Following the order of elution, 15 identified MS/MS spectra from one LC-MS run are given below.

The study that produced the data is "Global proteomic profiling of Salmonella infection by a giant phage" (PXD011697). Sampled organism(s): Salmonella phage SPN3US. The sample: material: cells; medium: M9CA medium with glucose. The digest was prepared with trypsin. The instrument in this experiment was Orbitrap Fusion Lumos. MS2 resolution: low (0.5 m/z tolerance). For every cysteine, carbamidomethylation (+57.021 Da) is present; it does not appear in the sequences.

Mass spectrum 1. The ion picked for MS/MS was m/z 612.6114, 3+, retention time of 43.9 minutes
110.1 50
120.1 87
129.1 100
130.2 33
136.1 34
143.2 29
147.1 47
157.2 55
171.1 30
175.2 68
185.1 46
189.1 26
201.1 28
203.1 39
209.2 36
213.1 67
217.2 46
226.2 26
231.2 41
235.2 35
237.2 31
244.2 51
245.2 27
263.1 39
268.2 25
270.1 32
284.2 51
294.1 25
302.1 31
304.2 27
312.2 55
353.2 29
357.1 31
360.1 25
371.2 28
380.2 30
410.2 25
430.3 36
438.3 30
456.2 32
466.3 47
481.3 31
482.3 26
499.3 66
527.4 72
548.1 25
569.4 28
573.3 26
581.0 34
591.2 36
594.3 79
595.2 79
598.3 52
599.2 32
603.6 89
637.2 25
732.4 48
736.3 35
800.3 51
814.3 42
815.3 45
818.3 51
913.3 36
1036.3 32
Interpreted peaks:
ion	m/z
y1 +K	147.1
y5	527.4
b2 +TE	231.2
b3 +A	302.1
b9^2+	466.3
y1-H2O	129.1
a2	203.1
b7 or y14^2+	732.4
Imm-H	110.1
Imm-F	120.1
Imm-Y	136.1
Peptide: TEAAPFDQATGGYHGGEK
Estimated probability: 90%
PTMs: none
Elemental formula: C79H114N22O29
Explained intensity: 22%
Measured neutral mass: 1834.812 Da

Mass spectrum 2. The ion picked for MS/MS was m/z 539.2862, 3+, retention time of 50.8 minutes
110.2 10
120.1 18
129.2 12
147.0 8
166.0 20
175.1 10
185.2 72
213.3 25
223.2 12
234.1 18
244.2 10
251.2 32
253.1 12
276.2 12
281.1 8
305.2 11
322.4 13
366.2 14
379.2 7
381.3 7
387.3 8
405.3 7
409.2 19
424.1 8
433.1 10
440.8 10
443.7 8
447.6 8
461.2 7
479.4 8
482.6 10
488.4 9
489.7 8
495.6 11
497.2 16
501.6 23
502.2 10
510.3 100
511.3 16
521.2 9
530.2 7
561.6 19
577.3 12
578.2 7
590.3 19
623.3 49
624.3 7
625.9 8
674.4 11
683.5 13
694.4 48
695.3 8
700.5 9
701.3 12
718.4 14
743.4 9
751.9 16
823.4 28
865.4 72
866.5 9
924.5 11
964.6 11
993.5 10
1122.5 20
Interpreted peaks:
ion	m/z
y1 +R	175.1
y3 +SF	409.2
y4 +T	510.3
y5 +I	623.3
y6 +A	694.4
y7 +E	823.4
y8 +T	924.5
y10 +PT	1122.5
y11^2+ +K	625.9
y12^2+ +D	683.5
y13^2+ +H	751.9
b2 +IH	251.2
b3 +D	366.2
b9	993.5
b9^2+	497.2
y2-NH3	305.2
b9-H2O^2+	488.4
a2	223.2
b6-H2O or y12-H2O^2+	674.4
Imm-H	110.2
Imm-F	120.1
y4 M+1	511.3
y5 M+1	624.3
y6 M+1	695.3
Peptide: IHDKPTTEAITSFR
Estimated probability: 99%
PTMs: none
Elemental formula: C71H114N20O23
Explained intensity: 47%
Measured neutral mass: 1614.837 Da

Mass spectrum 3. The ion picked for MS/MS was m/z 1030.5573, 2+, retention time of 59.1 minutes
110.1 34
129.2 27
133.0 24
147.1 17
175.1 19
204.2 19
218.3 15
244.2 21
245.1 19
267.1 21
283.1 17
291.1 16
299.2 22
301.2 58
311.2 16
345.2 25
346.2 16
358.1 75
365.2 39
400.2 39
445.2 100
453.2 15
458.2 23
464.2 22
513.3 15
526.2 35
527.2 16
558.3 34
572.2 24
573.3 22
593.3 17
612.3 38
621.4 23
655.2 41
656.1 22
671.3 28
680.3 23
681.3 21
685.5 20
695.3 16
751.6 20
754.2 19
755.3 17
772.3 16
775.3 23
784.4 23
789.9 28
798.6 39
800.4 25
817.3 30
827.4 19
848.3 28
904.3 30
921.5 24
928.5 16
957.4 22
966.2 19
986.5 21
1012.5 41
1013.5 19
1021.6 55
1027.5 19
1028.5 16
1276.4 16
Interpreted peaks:
ion	m/z
y1 +K	147.1
y2 +G	204.2
y3 +P	301.2
y4 +G	358.1
y5 +S	445.2
y6 +I	558.3
y7 +L	671.3
y8 +L	784.4
y10 +ED	1028.5
b3 +RQD	400.2
b4 +L	513.3
b5 +V	612.3
b6 +Y	775.3
b7 +E	904.3
b10 +KED	1276.4
b11^2+ +L	695.3
b17^2+	957.4
y3-H2O	283.1
b2-H2O	267.1
a1 or y1-H2O	129.2
p-H2O^2+	1021.6
Peptide: RQDLVYEKEDLLISGPGK
Estimated probability: 99%
PTMs: none
Elemental formula: C91H150N24O30
Explained intensity: 41%
Measured neutral mass: 2059.100 Da

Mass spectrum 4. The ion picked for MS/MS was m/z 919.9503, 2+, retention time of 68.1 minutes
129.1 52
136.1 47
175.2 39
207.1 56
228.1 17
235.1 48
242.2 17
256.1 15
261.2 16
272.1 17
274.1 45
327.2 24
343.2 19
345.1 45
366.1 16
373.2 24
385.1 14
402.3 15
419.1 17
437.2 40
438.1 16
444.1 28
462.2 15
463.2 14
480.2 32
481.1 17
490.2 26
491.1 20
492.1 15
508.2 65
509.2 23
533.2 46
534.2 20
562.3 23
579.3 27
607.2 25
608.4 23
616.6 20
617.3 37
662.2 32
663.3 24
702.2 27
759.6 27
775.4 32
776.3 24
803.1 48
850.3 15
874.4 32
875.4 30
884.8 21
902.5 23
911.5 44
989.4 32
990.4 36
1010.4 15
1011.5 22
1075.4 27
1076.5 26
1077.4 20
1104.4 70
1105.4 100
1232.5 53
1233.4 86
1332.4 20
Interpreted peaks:
ion	m/z
y1 +R	175.2
y3 +NI	402.3
y4 +M	533.2
y5 +E	662.2
y6 +L	775.4
y7 +V	874.4
y8 +D	989.4
y9 +D	1104.4
y10 +K	1232.5
y13^2+ +DAV	759.6
y14^2+ +S	803.1
b2 +AY	235.1
b4 +SD	437.2
b5 +A	508.2
b6 +V	607.2
b8 +KD	850.3
y3-NH3	385.1
b4-H2O	419.1
b5-H2O	490.2
a2	207.1
a5	480.2
a6	579.3
Imm-Y	136.1
b4 M+1	438.1
b5 M+1	509.2
y4 M+1	534.2
Peptide: AYSDAVKDDVLEMNIR
Estimated probability: 99%
PTMs: none
Elemental formula: C78H127N21O28S
Explained intensity: 46%
Measured neutral mass: 1837.886 Da

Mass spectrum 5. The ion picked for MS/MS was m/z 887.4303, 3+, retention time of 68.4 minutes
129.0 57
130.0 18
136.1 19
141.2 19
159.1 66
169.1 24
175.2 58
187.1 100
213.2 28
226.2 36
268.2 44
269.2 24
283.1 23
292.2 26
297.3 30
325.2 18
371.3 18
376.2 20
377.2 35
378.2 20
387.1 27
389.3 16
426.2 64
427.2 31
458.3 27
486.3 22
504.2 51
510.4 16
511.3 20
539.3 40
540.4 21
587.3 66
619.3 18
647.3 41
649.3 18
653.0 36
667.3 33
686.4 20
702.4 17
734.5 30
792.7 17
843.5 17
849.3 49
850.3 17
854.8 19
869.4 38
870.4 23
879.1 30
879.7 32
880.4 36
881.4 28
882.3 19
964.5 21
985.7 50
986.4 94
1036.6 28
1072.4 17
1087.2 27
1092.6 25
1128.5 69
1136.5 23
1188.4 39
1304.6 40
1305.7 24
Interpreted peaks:
ion	m/z
y1 +R	175.2
y4 +GLL	458.3
y5 +E	587.3
y6 +D	702.4
y7 +F	849.3
y8 +D	964.5
y9 +K	1092.6
y11 +PD	1304.6
y11^2+	653.0
y12^2+ +Y	734.5
y14^2+ +YK	880.4
y16^2+ +PD	986.4
y17^2+ +T	1036.6
y18^2+ +T	1087.2
y20^2+ +SD	1188.4
y20^3+	792.7
b2 +VS	187.1
b2-H2O	169.1
b3-H2O	268.2
a2	159.1
Imm-Y	136.1
y7 M+1	850.3
y11 M+1	1305.7
Peptide: VSVSDTTPDYKYPDKDFDEGLLR
Estimated probability: 99%
PTMs: none
Elemental formula: C118H178N28O42
Explained intensity: 43%
Measured neutral mass: 2659.269 Da

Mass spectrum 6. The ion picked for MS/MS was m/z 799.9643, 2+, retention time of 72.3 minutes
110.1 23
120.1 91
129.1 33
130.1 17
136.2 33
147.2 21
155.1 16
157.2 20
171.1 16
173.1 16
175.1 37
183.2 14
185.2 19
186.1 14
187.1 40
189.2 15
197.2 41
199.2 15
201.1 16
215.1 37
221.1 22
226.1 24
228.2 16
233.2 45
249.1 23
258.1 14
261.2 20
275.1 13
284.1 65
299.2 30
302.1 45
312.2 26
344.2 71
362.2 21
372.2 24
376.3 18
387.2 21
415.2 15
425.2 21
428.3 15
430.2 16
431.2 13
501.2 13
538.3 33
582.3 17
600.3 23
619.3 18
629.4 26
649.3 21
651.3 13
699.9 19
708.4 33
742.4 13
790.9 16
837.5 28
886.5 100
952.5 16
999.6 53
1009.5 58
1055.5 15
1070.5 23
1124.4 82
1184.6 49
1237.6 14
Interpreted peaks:
ion	m/z
y1 +K	147.2
y2 +Q	275.1
y3 +P	372.2
y5 +TR	629.4
y6 +L	742.4
y8 +SG	886.5
y9 +I	999.6
y10 +A	1070.5
y11 +N	1184.6
y12^2+ +I	649.3
b2 +TS	189.2
b3 +L	302.1
b4 +I	415.2
b6 +NA	600.3
y1-H2O	129.1
y2-NH3	258.1
b2-H2O	171.1
b3-H2O	284.1
b6-H2O	582.3
b10-H2O	952.5
a4	387.2
a5	501.2
p-H2O^2+	790.9
Peptide: TSLINAISGLTRPQK
Estimated probability: 99%
PTMs: none
Elemental formula: C69H123N21O22
Explained intensity: 36%
Measured neutral mass: 1597.914 Da

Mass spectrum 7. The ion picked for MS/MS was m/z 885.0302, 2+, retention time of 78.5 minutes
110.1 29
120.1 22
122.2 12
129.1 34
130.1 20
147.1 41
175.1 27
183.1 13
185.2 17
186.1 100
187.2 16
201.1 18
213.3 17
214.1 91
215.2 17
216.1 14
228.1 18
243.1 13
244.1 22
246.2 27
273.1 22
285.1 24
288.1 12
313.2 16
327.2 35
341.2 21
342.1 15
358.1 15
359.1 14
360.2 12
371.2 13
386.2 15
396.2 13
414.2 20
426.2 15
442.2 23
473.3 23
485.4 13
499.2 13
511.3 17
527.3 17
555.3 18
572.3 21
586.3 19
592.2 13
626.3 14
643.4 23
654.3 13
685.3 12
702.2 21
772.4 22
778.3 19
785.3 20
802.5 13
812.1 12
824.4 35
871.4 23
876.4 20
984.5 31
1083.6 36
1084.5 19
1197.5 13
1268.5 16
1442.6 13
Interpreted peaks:
ion	m/z
y1 +K	147.1
y2 +V	246.2
y4 +NL	473.3
y5 +I	586.3
y6 +G	643.4
y7 +E	772.4
y8 +V	871.4
y9 +I	984.5
y10 +V	1083.6
y15^2+	778.3
b2 +NV	214.1
b3 +L	327.2
b4 +S	414.2
b8	785.3
b10^2+ +IV	499.2
b16^2+	812.1
y1-H2O	129.1
y3-H2O	341.2
b4-H2O	396.2
a2	186.1
a4	386.2
y10 M+1	1084.5
Peptide: NVLSSGKVIVEGINLVK
Estimated probability: 99%
PTMs: none
Elemental formula: C79H141N21O24
Explained intensity: 48%
Measured neutral mass: 1768.046 Da

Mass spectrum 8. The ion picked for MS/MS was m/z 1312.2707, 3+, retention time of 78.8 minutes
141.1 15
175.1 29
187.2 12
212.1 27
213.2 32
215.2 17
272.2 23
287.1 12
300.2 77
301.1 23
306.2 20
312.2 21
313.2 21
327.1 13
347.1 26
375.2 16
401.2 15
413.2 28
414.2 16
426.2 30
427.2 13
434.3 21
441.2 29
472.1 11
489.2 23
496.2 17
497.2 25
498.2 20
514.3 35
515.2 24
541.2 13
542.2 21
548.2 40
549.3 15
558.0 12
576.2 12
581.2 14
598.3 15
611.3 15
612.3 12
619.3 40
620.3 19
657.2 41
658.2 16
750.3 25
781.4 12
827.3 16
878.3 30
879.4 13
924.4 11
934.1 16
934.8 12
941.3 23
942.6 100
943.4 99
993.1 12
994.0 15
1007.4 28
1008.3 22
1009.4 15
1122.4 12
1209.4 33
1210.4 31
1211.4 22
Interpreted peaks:
ion	m/z
y1 +R	175.1
y2 +M	306.2
y3 +Q	434.3
y4 +N	548.2
y5 +A	619.3
y6 +M	750.3
y7 +Q	878.3
y8 +E	1007.4
y9 +D	1122.4
y10 +S	1209.4
y17^2+	942.6
y18^2+ +T	993.1
b2 +LW	300.2
b3 +L	413.2
b4 +T	514.3
b5 +P	611.3
a2	272.2
y4 M+1	549.3
y5 M+1	620.3
y7 M+1	879.4
y8 M+1	1008.3
y10 M+1	1210.4
Peptide: LWLTPSQQTDGINPDVNATPGGYNSVSDEQMANQMR
Estimated probability: 90%
PTMs: none
Elemental formula: C165H256N48O60S2
Explained intensity: 44%
Measured neutral mass: 3933.790 Da

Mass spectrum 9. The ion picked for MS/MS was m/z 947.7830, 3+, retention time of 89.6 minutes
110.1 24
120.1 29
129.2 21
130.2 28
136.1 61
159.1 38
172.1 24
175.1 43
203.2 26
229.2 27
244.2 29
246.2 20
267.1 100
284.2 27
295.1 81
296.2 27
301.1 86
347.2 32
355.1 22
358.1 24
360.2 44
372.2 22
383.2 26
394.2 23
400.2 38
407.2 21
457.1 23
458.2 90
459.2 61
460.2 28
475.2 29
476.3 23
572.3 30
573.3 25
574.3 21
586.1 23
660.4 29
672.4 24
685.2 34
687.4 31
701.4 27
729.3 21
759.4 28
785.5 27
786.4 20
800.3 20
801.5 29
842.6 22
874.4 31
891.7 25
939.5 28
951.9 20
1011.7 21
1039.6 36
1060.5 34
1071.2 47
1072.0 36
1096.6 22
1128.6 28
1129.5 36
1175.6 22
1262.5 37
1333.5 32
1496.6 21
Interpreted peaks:
ion	m/z
y1 +R	175.1
y2 +A	246.2
y3^2+ +A	159.1
y15^2+	672.4
y16^2+ +I	729.3
y17^2+ +I	785.5
y19^2+ +VI	891.7
y22^2+ +PFD	1071.2
y23^2+ +D	1128.6
b2 +M[Oxidation]F	295.1
b3 +Y	458.2
b4 +Q	586.1
b5 +D	701.4
b8 +PFD	1060.5
b17^2+	939.5
y2-NH3	229.2
y7-NH3	660.4
a2	267.1
Imm-H	110.1
Imm-F	120.1
Imm-Y	136.1
Peptide: M[Oxidation]FYQDPFDVIIIGGGHAGTEAAM[Oxidation]AAAR
Estimated probability: 90%
PTMs: oxidation on M1 and oxidation on M23
Elemental formula: C125H189N33O39S2
Explained intensity: 40%
Measured neutral mass: 2840.327 Da

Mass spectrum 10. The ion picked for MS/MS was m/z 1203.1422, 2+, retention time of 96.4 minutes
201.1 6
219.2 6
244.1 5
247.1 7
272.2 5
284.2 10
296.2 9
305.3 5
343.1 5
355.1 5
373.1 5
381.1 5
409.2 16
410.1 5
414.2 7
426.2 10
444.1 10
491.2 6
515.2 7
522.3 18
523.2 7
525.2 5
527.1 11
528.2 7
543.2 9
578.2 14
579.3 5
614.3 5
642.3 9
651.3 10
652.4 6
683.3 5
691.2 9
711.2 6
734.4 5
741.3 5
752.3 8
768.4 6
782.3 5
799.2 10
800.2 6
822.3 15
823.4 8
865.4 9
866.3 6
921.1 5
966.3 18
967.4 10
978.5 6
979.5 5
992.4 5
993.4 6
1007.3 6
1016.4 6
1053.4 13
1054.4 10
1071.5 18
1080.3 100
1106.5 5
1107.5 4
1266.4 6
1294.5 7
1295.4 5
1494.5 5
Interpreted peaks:
ion	m/z
y2 +HK	284.2
y4 +NE	527.1
y5 +D	642.3
y6 +V	741.3
y8 +PQ	966.3
y9 +S	1053.4
y11 +LQ	1294.5
y19^2+	1080.3
b2 +FV	247.1
b7	768.4
a2	219.2
y8 M+1	967.4
y9 M+1	1054.4
y11 M+1	1295.4
Peptide: FVPPTLIETILQSPQVDNEHK
Estimated probability: 90%
PTMs: none
Elemental formula: C109H173N27O34
Explained intensity: 37%
Measured neutral mass: 2404.270 Da

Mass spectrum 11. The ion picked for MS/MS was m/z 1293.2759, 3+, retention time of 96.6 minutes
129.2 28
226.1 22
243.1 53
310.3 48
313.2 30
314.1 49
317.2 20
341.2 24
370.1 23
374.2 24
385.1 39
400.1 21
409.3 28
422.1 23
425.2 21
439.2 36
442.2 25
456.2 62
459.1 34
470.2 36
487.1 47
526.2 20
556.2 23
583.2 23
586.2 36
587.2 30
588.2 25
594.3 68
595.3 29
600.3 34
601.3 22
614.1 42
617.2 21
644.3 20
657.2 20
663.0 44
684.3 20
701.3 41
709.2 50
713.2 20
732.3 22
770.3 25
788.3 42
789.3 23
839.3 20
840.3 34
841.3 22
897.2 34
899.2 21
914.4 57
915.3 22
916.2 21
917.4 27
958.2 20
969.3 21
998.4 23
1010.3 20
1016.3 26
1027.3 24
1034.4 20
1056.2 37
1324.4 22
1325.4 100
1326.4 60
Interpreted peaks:
ion	m/z
y2 +YK	310.3
y3 +V	409.3
y5 +GQ	594.3
y7 +MN	839.3
y12	1324.4
y12^2+	663.0
b2 +NQ	243.1
b3 +A	314.1
b4 +A	385.1
b5 +A	456.2
b7 +MG	644.3
b8 +G	701.3
b10 +NV	914.4
b19^2+	917.4
b2-NH3	226.1
b5-NH3	439.2
b8-NH3	684.3
y5 M+1	595.3
b10 M+1	915.3
Peptide: NQAAAMGGNVLYGVSSPSQGMLSSFVPTASEMNGQVYK
Estimated probability: 90%
PTMs: none
Elemental formula: C166H261N45O56S3
Explained intensity: 35%
Measured neutral mass: 3876.806 Da

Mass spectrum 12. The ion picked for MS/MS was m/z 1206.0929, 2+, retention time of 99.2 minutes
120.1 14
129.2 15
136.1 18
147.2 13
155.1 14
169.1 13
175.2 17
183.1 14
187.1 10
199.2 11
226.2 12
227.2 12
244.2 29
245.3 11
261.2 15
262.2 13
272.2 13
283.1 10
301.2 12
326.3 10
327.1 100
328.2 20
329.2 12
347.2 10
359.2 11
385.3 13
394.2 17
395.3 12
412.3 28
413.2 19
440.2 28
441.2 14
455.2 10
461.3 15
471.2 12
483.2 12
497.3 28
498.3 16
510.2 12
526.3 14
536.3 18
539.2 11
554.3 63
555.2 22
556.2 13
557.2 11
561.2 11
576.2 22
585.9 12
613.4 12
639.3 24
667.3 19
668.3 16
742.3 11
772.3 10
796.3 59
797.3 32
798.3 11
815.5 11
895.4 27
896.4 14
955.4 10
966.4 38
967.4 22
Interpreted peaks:
ion	m/z
y1 +R	175.2
y2 +P	272.2
y3 +L	385.3
y5 +DI	613.4
y6 +E	742.3
b5	576.2
b2-H2O	183.1
Imm-Y	136.1
Peptide: SLIDM[Oxidation]SGGGTISGNVTYEDILPR
Estimated probability: 90%
PTMs: oxidation on M5
Elemental formula: C102H167N27O38S
Explained intensity: 10%
Measured neutral mass: 2410.171 Da

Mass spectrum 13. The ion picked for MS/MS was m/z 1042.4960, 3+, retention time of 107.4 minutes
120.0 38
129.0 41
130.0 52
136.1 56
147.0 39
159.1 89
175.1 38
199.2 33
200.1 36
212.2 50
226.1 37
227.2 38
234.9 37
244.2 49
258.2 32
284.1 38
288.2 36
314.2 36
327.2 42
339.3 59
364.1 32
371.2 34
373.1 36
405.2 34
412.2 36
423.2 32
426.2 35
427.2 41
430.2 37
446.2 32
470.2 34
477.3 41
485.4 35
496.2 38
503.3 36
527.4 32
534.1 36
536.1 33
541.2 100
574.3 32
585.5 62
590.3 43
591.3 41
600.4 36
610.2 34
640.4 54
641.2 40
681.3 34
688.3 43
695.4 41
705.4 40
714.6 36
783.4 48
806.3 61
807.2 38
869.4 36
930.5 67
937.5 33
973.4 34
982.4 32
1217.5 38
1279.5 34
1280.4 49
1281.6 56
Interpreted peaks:
ion	m/z
y1 +K	147.0
y2 +P	244.2
y7	806.3
y11	1279.5
b3 +YAE	364.1
b4 +L	477.3
b5 +L	590.3
y2-H2O	226.1
Imm-F	120.0
Imm-Y	136.1
Imm-W	159.1
y7 M+1	807.2
Peptide: YAELLLSELGQGTADWVPNFDGTM[Oxidation]QEPK
Estimated probability: 90%
PTMs: oxidation on M24
Elemental formula: C139H209N33O47S
Explained intensity: 21%
Measured neutral mass: 3124.466 Da

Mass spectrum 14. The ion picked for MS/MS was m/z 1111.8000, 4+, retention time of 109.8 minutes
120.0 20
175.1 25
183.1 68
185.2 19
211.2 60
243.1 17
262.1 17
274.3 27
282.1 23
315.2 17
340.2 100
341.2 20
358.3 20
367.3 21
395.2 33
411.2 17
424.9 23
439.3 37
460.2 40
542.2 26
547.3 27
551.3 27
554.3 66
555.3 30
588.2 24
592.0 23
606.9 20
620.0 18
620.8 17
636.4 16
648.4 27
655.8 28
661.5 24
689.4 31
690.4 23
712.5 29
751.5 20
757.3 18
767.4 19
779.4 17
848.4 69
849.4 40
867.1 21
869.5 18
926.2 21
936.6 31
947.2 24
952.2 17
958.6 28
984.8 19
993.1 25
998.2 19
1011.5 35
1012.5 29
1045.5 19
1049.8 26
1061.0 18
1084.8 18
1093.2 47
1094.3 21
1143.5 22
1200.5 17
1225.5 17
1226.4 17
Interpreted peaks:
ion	m/z
y1 +R	175.1
y2 +V	274.3
y4 +GE	460.2
y5 +K	588.2
y6 +Y	751.5
y7 +P	848.4
y7^2+	424.9
y8 +Y	1011.5
y10 +DV	1225.5
y18^2+	1049.8
y19^2+ +S	1093.2
y21^2+ +DV	1200.5
b2 +IA	185.2
b3 +P	282.1
b4 +I	395.2
b5 +F	542.2
b6 +F	689.4
Imm-F	120.0
y7 M+1	849.4
y8 M+1	1012.5
y10 M+1	1226.4
Peptide: IAPIFFNTM[Oxidation]EDAGALPIEVDVSNLNM[Oxidation]GDVIDVYPYKGEVR
Estimated probability: 90%
PTMs: oxidation on M9 and oxidation on M26
Elemental formula: C199H307N47O64S2
Explained intensity: 35%
Measured neutral mass: 4443.171 Da

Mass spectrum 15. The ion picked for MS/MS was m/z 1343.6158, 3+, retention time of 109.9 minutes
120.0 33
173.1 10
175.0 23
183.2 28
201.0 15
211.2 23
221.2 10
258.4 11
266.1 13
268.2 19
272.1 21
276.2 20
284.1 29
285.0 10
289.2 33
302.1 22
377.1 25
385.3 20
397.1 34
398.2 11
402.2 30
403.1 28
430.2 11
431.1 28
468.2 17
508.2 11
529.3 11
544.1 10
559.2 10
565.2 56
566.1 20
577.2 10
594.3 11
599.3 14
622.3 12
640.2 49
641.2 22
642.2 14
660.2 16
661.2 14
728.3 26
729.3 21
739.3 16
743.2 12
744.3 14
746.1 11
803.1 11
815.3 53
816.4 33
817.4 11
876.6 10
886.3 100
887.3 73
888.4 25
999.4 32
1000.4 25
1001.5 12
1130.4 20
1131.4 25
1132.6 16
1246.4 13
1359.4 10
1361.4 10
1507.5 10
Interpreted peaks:
ion	m/z
y1 +R	175.0
y2 +N	289.2
y3 +I	402.2
y4 +Y	565.2
y5 +Y	728.3
y6 +S	815.3
y7 +A	886.3
y8 +I	999.4
y9 +M	1130.4
y11 +ND	1359.4
b2 +EA	201.0
b3 +T	302.1
b5 +FQ	577.2
y2-NH3	272.1
b3-H2O	284.1
b4-H2O	431.1
b5-H2O	559.2
b6-H2O	660.2
a2	173.1
Imm-F	120.0
y4 M+1	566.1
y6 M+1	816.4
y7 M+1	887.3
y8 M+1	1000.4
Peptide: EATFQTTEPTRDEFPLGEAGDVMFNDMIASYYINR
Estimated probability: 90%
PTMs: none
Elemental formula: C177H262N44O60S2
Explained intensity: 52%
Measured neutral mass: 4027.826 Da